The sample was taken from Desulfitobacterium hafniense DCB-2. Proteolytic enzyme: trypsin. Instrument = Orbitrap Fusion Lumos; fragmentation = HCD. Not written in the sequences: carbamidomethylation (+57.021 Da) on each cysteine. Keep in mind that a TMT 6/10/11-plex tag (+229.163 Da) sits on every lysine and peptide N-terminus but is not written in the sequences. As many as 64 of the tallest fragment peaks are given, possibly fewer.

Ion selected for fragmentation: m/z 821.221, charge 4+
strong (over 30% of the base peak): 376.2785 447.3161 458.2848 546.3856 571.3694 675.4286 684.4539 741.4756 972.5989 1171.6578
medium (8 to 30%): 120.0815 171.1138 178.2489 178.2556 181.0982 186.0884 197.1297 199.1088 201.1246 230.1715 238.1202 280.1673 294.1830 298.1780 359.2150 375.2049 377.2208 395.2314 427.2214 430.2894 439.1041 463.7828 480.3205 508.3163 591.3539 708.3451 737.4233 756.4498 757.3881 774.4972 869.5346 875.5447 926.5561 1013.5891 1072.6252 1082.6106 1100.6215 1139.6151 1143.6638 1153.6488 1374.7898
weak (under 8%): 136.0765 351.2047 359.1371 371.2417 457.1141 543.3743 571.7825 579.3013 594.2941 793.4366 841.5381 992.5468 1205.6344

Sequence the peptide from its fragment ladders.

The precursor's neutral mass is 3280.855 Da, given m/z 821.221 and charge 4+.

y ions, from the C-terminus, starting at water plus a proton (19.018):
y1 376.2785: +357.2607 = K(+229.16)
y2 447.3161: +71.0376 = A
y3 546.3856: +99.0695 = V
y4 675.4286: +129.0430 = E
y5 774.4972: +99.0686 = V
y6 875.5447: +101.0475 = T
y7 972.5989: +97.0542 = P
y ion 1374.7898: +402.1909 = an unresolved gap
Step from the last y ion to MH+: 1907.07 = an unresolved gap

b ions: N-terminus first, starting mass one proton (1.007):
b1 359.2150: +358.2077 = E with the terminal +229.16
b2 458.2848: +99.0698 = V
b3 571.3694: +113.0846 = L/I
b4 684.4539: +113.0845 = L/I
b5 741.4756: +57.0217 = G
b6 869.5346: +128.0590 = Q
b7 926.5561: +57.0215 = G
b8 1013.5891: +87.0330 = S
b9 1100.6215: +87.0324 = S
b10 1171.6578: +71.0363 = A

From b 1171.6578, y 1374.7898 and the neutral mass: 736.42 = an unresolved gap

From these steps alone: EVLLGQGSSA(736.42 Da)(402.1909 Da)PTVEVAK. L = Leu or Ile.

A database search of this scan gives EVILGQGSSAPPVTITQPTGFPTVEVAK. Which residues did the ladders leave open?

736.42 Da is PPVTITQ, whose residues add up to 736.412.
402.1909 Da is PTGF, whose residues add up to 402.190.
The peptide's calculated mass is 3280.832 Da.

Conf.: 99%
Annotation:
| m/z | ion |
|---|---|
| 571.3694 | b3 |
| 684.4539 | b4 |
| 972.5989 | y7 |
| 447.3161 | y2 |
| 675.4286 | y4 |
| 1171.6578 | b10 |
| 458.2848 | b2 |
| 376.2785 | y1 |
| 741.4756 | b5 |
| 546.3856 | y3 |
| 1100.6215 | b9 |
| 1082.6106 | b9-H2O |
| 230.1715 | tag ion |
| 395.2314 | PPVT internal |
| 869.5346 | b6 |
| 1153.6488 | b10-H2O |
| 120.0815 | imm F |
| 1374.7898 | y11 |
| 181.0982 | PT-H2O internal |
| 774.4972 | y5 |
| 199.1088 | PT internal |
| 359.2150 | b1 |
| 294.1830 | PPV internal |
| 298.1780 | PVT internal |
| 186.0884 | GQ internal |
| 280.1673 | PVT-H2O internal |
| 875.5447 | y6 |
| 171.1138 | LG internal |
| 926.5561 | b7 |
| 1013.5891 | b8 |
| 427.2214 | PTVE internal |
| 508.3163 | PPVTI internal |
| 1143.6638 | a10 |
| 430.2894 | a2 |
| 201.1246 | VT internal |
| 197.1297 | PV internal |
| 1072.6252 | a9 |
| 543.3743 | a3 |
| 841.5381 | a6 |